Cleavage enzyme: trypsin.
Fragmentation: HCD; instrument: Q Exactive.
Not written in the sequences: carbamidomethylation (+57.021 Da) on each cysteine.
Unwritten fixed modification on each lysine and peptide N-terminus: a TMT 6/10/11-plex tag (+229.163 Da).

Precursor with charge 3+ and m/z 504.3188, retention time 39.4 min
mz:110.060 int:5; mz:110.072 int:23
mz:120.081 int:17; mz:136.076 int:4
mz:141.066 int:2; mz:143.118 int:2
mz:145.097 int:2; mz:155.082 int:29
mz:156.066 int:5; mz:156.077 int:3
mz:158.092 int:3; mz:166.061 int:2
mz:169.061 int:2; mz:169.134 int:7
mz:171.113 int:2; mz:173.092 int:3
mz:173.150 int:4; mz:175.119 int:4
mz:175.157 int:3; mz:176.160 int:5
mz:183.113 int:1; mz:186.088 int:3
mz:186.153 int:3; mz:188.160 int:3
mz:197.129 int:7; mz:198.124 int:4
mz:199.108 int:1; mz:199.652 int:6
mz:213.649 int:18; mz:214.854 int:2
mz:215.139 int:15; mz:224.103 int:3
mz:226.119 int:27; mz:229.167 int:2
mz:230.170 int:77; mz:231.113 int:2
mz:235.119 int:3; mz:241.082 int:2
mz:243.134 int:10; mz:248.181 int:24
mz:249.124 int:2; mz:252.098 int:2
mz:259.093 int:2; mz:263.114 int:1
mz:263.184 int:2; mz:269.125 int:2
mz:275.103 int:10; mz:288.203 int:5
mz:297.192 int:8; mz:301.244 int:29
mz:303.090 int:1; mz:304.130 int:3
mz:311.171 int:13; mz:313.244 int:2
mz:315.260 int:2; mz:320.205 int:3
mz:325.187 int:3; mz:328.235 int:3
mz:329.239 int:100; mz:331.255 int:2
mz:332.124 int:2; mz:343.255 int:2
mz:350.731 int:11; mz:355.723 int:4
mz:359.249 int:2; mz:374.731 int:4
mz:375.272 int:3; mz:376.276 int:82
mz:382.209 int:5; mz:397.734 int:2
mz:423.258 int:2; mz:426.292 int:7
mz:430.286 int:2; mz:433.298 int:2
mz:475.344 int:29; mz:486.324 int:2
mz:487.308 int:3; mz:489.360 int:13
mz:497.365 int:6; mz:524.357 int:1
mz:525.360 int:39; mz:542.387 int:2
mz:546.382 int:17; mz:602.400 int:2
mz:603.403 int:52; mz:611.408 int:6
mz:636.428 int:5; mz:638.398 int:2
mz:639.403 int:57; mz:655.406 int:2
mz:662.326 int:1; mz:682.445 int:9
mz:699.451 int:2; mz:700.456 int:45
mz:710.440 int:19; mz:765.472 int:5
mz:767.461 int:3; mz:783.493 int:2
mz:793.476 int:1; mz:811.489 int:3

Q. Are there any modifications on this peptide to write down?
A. No reportable modification.

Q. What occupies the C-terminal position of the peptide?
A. Lysine [K].

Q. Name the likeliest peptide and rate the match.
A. VPVNATPGAVK, confident

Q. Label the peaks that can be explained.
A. 143.118: internal AV-CO | 145.097: internal AT-CO | 155.082: internal PG | 158.092: internal NA-CO | 169.134: internal PV-CO | 171.113: internal AV | 173.092: internal AT | 186.088: internal NA | 197.129: internal PV | 199.108: internal TP | 226.119: internal PGA | 230.170: whole tag | 301.244: a1 | 311.171: internal PVN | 325.187: internal PGAV | 329.239: b1 | 350.731: y5++ | 359.249: y1-NH3 | 376.276: y1 | 382.209: internal PVNA | 426.292: b2 | 475.344: y2 | 497.365: a3 | 525.360: b3 | 546.382: y3 | 603.403: y4 | 611.408: a4 | 639.403: b4 | 682.445: a5 | 700.456: y5 | 710.440: b5 | 783.493: y6-H2O | 793.476: b6-H2O | 811.489: b6

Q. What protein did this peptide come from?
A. Deoxyribose-phosphate aldolase, putative (PF3D7_1021600, Q8IJI7), residues 177 to 187.

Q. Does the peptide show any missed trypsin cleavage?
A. The peptide contains none.